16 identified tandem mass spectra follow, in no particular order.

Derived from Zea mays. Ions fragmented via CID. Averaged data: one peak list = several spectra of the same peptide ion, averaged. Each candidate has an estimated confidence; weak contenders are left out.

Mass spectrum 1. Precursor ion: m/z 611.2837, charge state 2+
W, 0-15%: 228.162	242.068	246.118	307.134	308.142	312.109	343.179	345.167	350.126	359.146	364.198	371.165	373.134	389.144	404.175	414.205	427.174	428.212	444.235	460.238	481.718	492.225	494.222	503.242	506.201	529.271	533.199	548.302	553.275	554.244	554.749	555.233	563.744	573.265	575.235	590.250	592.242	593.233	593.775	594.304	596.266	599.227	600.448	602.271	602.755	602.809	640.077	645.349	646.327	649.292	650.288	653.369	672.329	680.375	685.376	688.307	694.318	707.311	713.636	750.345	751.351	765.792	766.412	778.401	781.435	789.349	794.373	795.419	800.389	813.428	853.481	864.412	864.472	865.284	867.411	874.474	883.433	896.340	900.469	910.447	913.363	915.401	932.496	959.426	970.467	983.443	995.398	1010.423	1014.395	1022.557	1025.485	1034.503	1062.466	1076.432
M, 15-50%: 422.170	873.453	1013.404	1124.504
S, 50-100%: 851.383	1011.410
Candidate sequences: {"PLC[Carbamidomethyl]TTVQDC[Carbamidomethyl]K": "99%"}
Molecular formula: C49H84N14O18S2
Order taken from the database: C9-K10
Peak labels: y2 at 307.134; y3 at 422.170; y5 at 649.292; y6 at 750.345; y7 at 851.383; y8 at 1011.410; y8++ at 506.201; y9 at 1124.504; b3 at 371.165; b5 at 573.265; b6 at 672.329; b7 at 800.389; b8 at 915.401; y3-H2O at 404.175; y4-NH3 at 533.199; y9-NH3++ at 554.244; b5-H2O at 555.233; a3 at 343.179; p-H2O++ at 602.271; p-NH3++ at 602.755; y9-NH3++ 13C at 554.749; y5 13C at 650.288

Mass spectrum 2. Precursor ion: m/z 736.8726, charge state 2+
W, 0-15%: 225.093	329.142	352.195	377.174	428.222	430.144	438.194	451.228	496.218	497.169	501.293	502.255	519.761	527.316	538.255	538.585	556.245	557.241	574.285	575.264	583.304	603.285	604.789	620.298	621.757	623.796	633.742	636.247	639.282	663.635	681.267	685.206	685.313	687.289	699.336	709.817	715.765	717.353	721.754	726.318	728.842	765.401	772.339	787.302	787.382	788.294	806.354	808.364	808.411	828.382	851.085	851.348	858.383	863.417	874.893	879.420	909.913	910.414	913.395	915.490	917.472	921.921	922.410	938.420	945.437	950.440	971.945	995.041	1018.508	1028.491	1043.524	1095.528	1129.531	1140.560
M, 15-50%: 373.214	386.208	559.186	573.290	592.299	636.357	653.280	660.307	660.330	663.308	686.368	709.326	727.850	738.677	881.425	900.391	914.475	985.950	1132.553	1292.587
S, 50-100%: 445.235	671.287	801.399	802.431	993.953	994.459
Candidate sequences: {"PGSVNTDPIFPSNK": "90%"}
Molecular formula: C65H101N17O22
Order taken from the database: P1-V4, P8-I9, P11-K14
Peak labels: y4 at 445.235; y5 at 592.299; y7 at 802.431; y8 at 917.472; y9 at 1018.508; y10 at 1132.553; b7 at 671.287; b9 at 881.425; b10 at 1028.491; y5-H2O at 574.285; y5-NH3 at 575.264; b5-NH3 at 438.194; b6-H2O at 538.255; b7-H2O at 653.280; b9-H2O at 863.417; p-H2O++ at 727.850

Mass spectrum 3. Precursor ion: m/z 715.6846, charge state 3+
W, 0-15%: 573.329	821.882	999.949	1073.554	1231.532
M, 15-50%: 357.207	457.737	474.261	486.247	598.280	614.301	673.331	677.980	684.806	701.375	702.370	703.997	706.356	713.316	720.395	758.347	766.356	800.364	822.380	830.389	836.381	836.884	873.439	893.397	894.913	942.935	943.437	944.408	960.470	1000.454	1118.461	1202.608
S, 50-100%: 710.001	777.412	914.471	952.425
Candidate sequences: {"LKDEQGEGC[Carbamidomethyl]TIHGFVNVNK": "99%"}
Molecular formula: C91H145N27O31S
Order taken from the database: G6-E7, G8-T10
Peak labels: y4 at 474.261; y5 at 573.329; y6 at 720.395; y7 at 777.412; y8 at 914.471; y8++ at 457.737; y12++ at 673.331; y14++ at 766.356; y15++ at 830.389; y16++ at 894.913; y17++ at 952.425; y18+++ at 677.980; b3 at 357.207; b4 at 486.247; b5 at 614.301; b7 at 800.364; b10 at 1118.461; b11 at 1231.532; b12++ at 684.806; b13++ at 713.316; b15++ at 836.381; b16++ at 893.397; b17++ at 942.935; b18++ at 999.949; y15-NH3++ at 821.882; p-NH3+++ at 710.001; y15-NH3++ 13C at 822.380; b15++ 13C at 836.884; b17++ 13C at 943.437

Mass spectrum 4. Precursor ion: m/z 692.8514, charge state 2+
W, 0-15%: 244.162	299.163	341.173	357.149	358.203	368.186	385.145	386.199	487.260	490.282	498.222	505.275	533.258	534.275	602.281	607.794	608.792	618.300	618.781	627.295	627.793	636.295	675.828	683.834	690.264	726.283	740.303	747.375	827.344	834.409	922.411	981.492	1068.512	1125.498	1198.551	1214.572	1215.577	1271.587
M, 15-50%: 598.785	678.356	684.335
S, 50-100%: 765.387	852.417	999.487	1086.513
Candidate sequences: {"LGQSFSSSTETLK": "99%"}
Molecular formula: C59H97N15O23
Order taken from the database: S8-T9, E10-T11, L12-K13
Peak labels: y4 at 490.282; y6 at 678.356; y7 at 765.387; y8 at 852.417; y9 at 999.487; y10 at 1086.513; y11 at 1214.572; y11++ at 607.794; y12 at 1271.587; y12++ at 636.295; b3 at 299.163; b4 at 386.199; b5 at 533.258; b11 at 1125.498; y7-H2O at 747.375; y8-H2O at 834.409; y9-H2O at 981.492; y10-H2O at 1068.512; y11-H2O++ at 598.785; y12-H2O++ at 627.295; y12-NH3++ at 627.793; b4-H2O at 368.186; b6-H2O at 602.281; a4 at 358.203; a5 at 505.275; p-H2O++ at 683.834; p-NH3++ at 684.335; y11 13C at 1215.577

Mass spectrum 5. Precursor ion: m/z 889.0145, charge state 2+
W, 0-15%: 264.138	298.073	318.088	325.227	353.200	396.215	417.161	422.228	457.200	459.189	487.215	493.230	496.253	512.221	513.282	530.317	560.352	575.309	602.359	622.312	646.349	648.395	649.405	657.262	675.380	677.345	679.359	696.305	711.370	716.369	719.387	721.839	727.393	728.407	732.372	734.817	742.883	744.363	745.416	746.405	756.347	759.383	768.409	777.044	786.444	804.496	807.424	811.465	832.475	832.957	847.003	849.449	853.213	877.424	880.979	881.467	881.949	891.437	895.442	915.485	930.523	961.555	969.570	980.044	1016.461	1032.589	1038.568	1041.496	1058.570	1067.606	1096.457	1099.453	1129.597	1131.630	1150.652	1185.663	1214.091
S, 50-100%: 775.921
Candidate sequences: {"LLPPQVAELAVALEASR": "99%"}
Molecular formula: C80H137N21O24
Order taken from the database: P4-V6, E8-L9, L13-R17
Peak labels: y5 at 575.309; y6 at 646.349; y7 at 745.416; y10 at 1058.570; y11 at 1129.597; y14++ at 727.393; y15++ at 775.921; y16++ at 832.475; b6 at 648.395; b9 at 961.555; b10 at 1032.589; b11 at 1131.630; y7-NH3 at 728.407; b12-NH3 at 1185.663; PQVA internal at 396.215; PPQV internal at 422.228; PPQVAE internal at 622.312

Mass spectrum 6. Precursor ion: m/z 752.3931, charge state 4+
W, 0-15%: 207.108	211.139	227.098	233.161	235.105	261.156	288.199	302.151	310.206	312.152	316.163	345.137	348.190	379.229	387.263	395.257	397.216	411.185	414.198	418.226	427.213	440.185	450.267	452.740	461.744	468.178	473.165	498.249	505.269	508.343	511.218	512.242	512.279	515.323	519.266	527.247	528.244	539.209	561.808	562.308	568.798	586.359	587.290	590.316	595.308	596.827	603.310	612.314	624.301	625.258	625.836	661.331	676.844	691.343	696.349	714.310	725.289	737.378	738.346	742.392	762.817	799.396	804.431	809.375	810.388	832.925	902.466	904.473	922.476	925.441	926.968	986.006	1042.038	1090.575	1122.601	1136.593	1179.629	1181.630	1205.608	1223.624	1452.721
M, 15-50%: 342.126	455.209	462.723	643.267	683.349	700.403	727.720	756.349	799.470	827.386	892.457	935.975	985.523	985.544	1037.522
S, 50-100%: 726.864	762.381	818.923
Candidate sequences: {"LGMPEDIAPLVSFLASDAGHWVNAQVLR": "99%"}
Molecular formula: C136H212N36O39S
Order taken from the database: L1-M3, P4-E5, L27-R28
Peak labels: y2 at 288.199; y3 at 387.263; y4 at 515.323; y5 at 586.359; y6 at 700.403; y7 at 799.470; y8 at 985.544; y9 at 1122.601; y9++ at 561.808; y10 at 1179.629; y10++ at 590.316; y11++ at 625.836; y12++ at 683.349; y13 at 1452.721; y13++ at 726.864; y14++ at 762.381; y15++ at 818.923; y16++ at 892.457; y16+++ at 595.308; y17++ at 935.975; y19++ at 1042.038; y20++ at 1090.575; y25+++ at 902.466; b3 at 302.151; b5 at 528.244; b6 at 643.267; b7 at 756.349; b8 at 827.386; b10 at 1037.522; b11 at 1136.593; b12 at 1223.624; y17-H2O++ at 926.968; b6-H2O at 625.258; b7-H2O at 738.346; b8-H2O at 809.375; b12-H2O at 1205.608; a8 at 799.396; SF-CO internal at 207.108; PL internal at 211.139; PE internal at 227.098; FL-CO internal at 233.161; SF internal at 235.105; FL internal at 261.156; PLV internal at 310.206; PED internal at 342.126; ASDA internal at 345.137; SFL internal at 348.190; IAPL internal at 395.257; PEDI internal at 455.209; MPED internal at 473.165; y9++ 13C at 562.308

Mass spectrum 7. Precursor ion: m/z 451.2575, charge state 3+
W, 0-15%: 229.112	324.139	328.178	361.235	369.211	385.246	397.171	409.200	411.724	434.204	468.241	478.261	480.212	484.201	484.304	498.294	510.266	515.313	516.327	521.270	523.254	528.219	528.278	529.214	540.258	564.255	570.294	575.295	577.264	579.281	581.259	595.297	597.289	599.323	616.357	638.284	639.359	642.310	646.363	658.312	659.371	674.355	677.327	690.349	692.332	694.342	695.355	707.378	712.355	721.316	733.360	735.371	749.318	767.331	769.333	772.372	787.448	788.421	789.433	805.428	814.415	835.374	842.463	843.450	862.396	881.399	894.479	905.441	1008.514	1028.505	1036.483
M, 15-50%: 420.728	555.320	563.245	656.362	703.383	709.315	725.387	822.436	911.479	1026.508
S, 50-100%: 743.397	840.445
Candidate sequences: {"LVLDAPSTGHTLK": "99%"}
Molecular formula: C60H102N16O19
Order taken from the database: L1-V2, T11-K13
Peak labels: y3 at 361.235; y4 at 498.294; y5 at 555.320; y6 at 656.362; y7 at 743.397; y8 at 840.445; y8++ at 420.728; y9 at 911.479; y10 at 1026.508; y11++ at 570.294; y7-H2O at 725.387; y8-H2O at 822.436; y8-H2O++ at 411.724; y10-H2O at 1008.514; LD internal at 229.112; VLD internal at 328.178; TGHT internal at 397.171; PSTGH internal at 480.212; PSTGHT internal at 581.259

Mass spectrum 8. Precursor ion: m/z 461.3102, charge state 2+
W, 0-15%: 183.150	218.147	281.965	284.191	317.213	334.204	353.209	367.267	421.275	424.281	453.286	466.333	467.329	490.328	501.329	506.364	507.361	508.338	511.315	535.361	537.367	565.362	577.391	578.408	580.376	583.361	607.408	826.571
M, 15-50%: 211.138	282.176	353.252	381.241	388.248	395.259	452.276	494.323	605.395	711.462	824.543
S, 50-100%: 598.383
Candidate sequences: {"PLLPLAVAK": "99%"}
Molecular formula: C45H80N10O10
Order taken from the database: A8-K9
Peak labels: y2 at 218.147; y3 at 317.213; y4 at 388.248; y5 at 501.329; y6 at 598.383; y7 at 711.462; y8 at 824.543; b2 at 211.138; b4 at 421.275; b6 at 605.395; a2 at 183.150; a6 at 577.391; PLA internal at 282.176; LAV internal at 284.191; PLAV internal at 381.241; LPLA internal at 395.259; PLAVA internal at 452.276; PLAVA internal 13C at 453.286

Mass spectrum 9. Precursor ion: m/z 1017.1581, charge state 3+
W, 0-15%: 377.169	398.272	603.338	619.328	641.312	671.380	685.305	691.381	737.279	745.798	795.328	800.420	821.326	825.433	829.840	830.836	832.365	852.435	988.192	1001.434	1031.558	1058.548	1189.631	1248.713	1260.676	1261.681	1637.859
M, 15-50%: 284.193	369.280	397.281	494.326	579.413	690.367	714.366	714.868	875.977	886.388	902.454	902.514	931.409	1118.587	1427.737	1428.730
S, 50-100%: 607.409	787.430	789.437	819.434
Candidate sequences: {"LGSNPDTFQDDGNEVSIAASELVSDITVR": "90%"}
Molecular formula: C128H205N35O51
Order taken from the database: L1-T7, Q9-I17, D25-R29
Peak labels: y5 at 603.338; y6 at 690.367; y7 at 789.437; y8 at 902.514; y9 at 1031.558; y10 at 1118.587; y11 at 1189.631; y12 at 1260.676; b7 at 685.305; b8 at 832.365; y6 13C at 691.381; y12 13C at 1261.681

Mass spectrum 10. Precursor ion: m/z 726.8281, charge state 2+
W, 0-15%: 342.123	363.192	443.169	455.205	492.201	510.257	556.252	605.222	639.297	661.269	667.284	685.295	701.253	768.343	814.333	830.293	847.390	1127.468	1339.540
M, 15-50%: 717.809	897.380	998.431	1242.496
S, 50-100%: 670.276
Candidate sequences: {"LPDETEEEFSTR": "99%"}
Molecular formula: C61H93N15O26
Order taken from the database: S10-R12
Peak labels: y3 at 363.192; y4 at 510.257; y5 at 639.297; y6 at 768.343; y7 at 897.380; y8 at 998.431; y9 at 1127.468; y10 at 1242.496; y11 at 1339.540; y11++ at 670.276; b4 at 455.205; b5 at 556.252; b6 at 685.295; b7 at 814.333; y11-H2O++ at 661.269; b6-H2O at 667.284; p-H2O++ at 717.809; PDE internal at 342.123; PDET internal at 443.169; PDETEE internal at 701.253

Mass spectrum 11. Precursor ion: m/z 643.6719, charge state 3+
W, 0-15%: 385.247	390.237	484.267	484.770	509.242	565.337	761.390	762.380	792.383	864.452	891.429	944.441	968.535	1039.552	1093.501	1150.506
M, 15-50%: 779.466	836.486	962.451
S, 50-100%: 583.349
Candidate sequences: {"NSPPHSGLTAMGPVPTPIR": "90%"}
Molecular formula: C84H137N25O25S
Order taken from the database: N1-S2, P3-T9, P13-V14, P15-T16, P17-R19
Peak labels: y3 at 385.247; y5 at 583.349; y7 at 779.466; y7++ at 390.237; y8 at 836.486; y9++ at 484.267; y17++ at 864.452; b9 at 891.429; b10 at 962.451; b11 at 1093.501; b12 at 1150.506; y5-H2O at 565.337; b10-H2O at 944.441; y9++ 13C at 484.770

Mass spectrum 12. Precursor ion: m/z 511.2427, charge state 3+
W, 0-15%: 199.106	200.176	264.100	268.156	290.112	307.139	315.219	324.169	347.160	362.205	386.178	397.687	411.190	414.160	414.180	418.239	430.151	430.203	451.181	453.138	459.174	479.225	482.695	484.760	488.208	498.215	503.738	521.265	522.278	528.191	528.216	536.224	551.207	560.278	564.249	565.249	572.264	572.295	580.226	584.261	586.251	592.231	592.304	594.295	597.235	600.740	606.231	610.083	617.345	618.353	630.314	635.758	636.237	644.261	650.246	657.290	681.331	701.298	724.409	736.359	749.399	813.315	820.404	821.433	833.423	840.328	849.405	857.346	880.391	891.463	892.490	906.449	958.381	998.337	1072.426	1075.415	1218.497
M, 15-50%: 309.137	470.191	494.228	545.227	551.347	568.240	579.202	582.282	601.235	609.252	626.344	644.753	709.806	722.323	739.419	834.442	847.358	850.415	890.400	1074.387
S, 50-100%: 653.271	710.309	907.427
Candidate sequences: {"LLSENQHTDFDGR": "99%"}
Molecular formula: C64H98N20O24
Order taken from the database: D11-R13
Peak labels: y3 at 347.160; y4 at 494.228; y5 at 609.252; y6 at 710.309; y7 at 847.358; y8++ at 488.208; y9++ at 545.227; y10 at 1218.497; y11++ at 653.271; y12++ at 709.806; y5-NH3 at 592.231; y8-NH3 at 958.381; y9-NH3 at 1072.426; y9-H2O++ at 536.224; y10-H2O++ at 600.740; y10-NH3++ at 601.235; y11-H2O++ at 644.261; y11-NH3++ at 644.753; y12-NH3++ at 701.298; b10-H2O++ at 584.261; SENQ internal at 459.174

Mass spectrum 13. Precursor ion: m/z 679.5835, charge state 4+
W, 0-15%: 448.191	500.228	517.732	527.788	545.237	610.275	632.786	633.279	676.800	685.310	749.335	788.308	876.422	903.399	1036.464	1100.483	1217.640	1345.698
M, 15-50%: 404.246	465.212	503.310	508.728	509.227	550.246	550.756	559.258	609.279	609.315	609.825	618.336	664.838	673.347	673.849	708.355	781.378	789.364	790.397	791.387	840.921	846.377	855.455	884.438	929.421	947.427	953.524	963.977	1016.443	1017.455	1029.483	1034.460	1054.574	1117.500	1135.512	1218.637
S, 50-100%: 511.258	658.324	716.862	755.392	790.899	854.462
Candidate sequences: {"PIYHFMGTSTFSQ[Deamidated]YTVVHDVSVAK": "99%"}
Molecular formula: C125H183N29O37S
Order taken from the database: P1-Y3, F11-S12, S21-K24
Peak labels: y4 at 404.246; y5 at 503.310; y6 at 618.336; y7 at 755.392; y8 at 854.462; y9 at 953.524; y10 at 1054.574; y10++ at 527.788; y11 at 1217.640; y11++ at 609.315; y12++ at 673.849; y14++ at 790.899; y18++ at 963.977; y19++ at 1029.483; y21+++ at 781.378; b4 at 511.258; b5 at 658.324; b6 at 789.364; b7 at 846.377; b8 at 947.427; b9 at 1034.460; b9++ at 517.732; b10 at 1135.512; b12++ at 685.310; y12-H2O++ at 664.838; y13-H2O++ at 708.355; y16-NH3++ at 876.422; b8-H2O at 929.421; b8-H2O++ at 465.212; b9-H2O at 1016.443; b9-H2O++ at 508.728; b10-H2O at 1117.500; b10-H2O++ at 559.258; b11-H2O++ at 632.786; YHF internal at 448.191; y11++ 13C at 609.825; y14++ 13C at 791.387; y8 13C at 855.455; y11 13C at 1218.637

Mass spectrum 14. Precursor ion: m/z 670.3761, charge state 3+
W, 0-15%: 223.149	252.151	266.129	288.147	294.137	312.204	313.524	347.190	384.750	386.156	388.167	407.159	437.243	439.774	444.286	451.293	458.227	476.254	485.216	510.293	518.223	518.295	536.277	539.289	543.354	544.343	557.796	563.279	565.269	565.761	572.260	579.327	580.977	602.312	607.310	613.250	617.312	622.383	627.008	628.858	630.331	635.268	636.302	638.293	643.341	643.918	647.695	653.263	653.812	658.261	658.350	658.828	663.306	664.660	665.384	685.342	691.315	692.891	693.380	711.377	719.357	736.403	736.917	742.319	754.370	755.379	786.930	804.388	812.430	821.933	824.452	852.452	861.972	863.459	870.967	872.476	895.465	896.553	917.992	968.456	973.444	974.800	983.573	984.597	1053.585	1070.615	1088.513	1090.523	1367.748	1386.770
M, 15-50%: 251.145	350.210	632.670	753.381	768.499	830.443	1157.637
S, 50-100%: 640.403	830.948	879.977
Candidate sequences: {"LHVSTSQVSSSQKPVVGLR": "99%"}
Molecular formula: C86H149N27O28
Order taken from the database: V16-L18
Peak labels: y4 at 444.286; y5 at 543.354; y6 at 640.403; y7 at 768.499; y7++ at 384.750; y8 at 896.553; y9 at 983.573; y10 at 1070.615; y11 at 1157.637; y11++ at 579.327; y12++ at 628.858; y13++ at 692.891; y14++ at 736.403; y15++ at 786.930; y16++ at 830.443; y17++ at 879.977; y18+++ at 632.670; b2 at 251.145; b3 at 350.210; b4 at 437.243; b7 at 753.381; b8 at 852.452; b13++ at 685.342; b18++ at 917.992; y10-NH3 at 1053.585; y13-NH3 at 1367.748; y16-NH3++ at 821.933; y17-H2O++ at 870.967; b6-H2O at 607.310; a2 at 223.149; a8 at 824.452; VST internal at 288.147; y14++ 13C at 736.917; y16++ 13C at 830.948

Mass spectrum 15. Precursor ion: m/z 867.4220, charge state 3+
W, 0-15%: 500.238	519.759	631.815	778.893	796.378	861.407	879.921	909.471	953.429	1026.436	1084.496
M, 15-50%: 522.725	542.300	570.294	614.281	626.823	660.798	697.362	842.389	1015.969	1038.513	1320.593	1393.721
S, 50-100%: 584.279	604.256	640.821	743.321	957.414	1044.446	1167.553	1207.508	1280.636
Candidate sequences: {"LTAFHPEIEELIYSDVENSEHK": "99%"}
Molecular formula: C116H174N28O40
Order taken from the database: L1-F4, P6-I8, S19-K22
Peak labels: y4 at 500.238; y5 at 614.281; y6 at 743.321; y7 at 842.389; y8 at 957.414; y9 at 1044.446; y9++ at 522.725; y10 at 1207.508; y10++ at 604.256; y11 at 1320.593; y11++ at 660.798; y17++ at 1015.969; y18++ at 1084.496; b5 at 570.294; b8 at 909.471; b9 at 1038.513; b9++ at 519.759; b10 at 1167.553; b10++ at 584.279; b11 at 1280.636; b11++ at 640.821; b12 at 1393.721; b12++ at 697.362; b13++ at 778.893; b15++ at 879.921; y9-H2O at 1026.436; b11-H2O++ at 631.815; a5 at 542.300; p-H2O+++ at 861.407

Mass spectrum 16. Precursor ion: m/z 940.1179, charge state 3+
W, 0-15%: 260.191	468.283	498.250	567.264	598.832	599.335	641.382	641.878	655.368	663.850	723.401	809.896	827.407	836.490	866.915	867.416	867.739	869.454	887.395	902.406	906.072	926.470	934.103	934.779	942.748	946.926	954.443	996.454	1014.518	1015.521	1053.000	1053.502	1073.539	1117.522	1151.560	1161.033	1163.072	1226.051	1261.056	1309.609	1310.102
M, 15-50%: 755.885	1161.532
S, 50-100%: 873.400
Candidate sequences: {"LSPAESELVC[Carbamidomethyl]DGVFYHPNEIWDLK": "90%"}
Molecular formula: C128H188N30O40S
Order taken from the database: A4-E5, D11-Y15, P17-D22, L23-K24
Peak labels: y2 at 260.191; y8 at 1014.518; y9 at 1151.560; y14++ at 866.915; y15++ at 946.926; y16++ at 996.454; y17++ at 1053.000; y18++ at 1117.522; y19++ at 1161.033; y21++ at 1261.056; y22++ at 1309.609; y22+++ at 873.400; y23+++ at 902.406; b5 at 498.250; b8 at 827.407; b9 at 926.470; b6-H2O at 567.264; p-H2O+++ at 934.103; y8 13C at 1015.521; y17++ 13C at 1053.502; y19++ 13C at 1161.532; y22++ 13C at 1310.102